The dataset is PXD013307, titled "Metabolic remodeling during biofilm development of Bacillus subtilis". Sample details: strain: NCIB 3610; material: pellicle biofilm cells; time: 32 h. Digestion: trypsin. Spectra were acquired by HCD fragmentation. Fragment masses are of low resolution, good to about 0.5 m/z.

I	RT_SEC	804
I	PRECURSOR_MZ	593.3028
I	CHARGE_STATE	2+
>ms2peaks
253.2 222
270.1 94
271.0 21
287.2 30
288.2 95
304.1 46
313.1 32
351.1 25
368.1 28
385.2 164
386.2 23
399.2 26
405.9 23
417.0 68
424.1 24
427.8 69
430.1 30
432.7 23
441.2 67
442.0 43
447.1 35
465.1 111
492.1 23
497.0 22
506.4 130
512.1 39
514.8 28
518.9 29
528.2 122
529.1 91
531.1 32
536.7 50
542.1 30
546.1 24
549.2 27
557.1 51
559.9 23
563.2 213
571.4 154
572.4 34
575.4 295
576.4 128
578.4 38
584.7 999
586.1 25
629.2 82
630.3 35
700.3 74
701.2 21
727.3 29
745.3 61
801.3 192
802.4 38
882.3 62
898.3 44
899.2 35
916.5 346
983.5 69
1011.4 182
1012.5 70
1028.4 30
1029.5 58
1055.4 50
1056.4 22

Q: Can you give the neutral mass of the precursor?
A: It comes to 1184.591 Da, via (m/z − 1.00728) × 2.

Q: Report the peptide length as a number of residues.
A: Residue count: 10.

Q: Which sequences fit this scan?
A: IRDTATSHER
Chance of being right: 99%

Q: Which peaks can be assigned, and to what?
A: y_2 = 304.1, y_3 = 441.2, y_4 = 528.2, y_5 = 629.2, y_6 = 700.3, y_7 = 801.3, y_8 = 916.5, y_9²⁺ = 536.7, b_2 = 270.1, b_3 = 385.2, b_7 = 745.3, b_8 = 882.3, b_9 = 1011.4, b_9²⁺ = 506.4, y_2-NH3 = 287.2, y_3-NH3 = 424.1, y_8-H2O = 898.3, y_9-NH3 = 1055.4, b_2-NH3 = 253.2, b_3-NH3 = 368.1, b_7-H2O = 727.3, a_9 = 983.5, prec-H2O²⁺ = 584.7, b_3 isotope = 386.2, y_6 isotope = 701.2, y_7 isotope = 802.4, b_9 isotope = 1012.5, y_9-NH3 isotope = 1056.4

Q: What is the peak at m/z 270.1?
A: The peak at m/z 270.1 comes from b_2, that is, the first 2 residues (IR), charge 1+.

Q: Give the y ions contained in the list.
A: y2, y3, y4, y5, y6, y7, y8 and y9.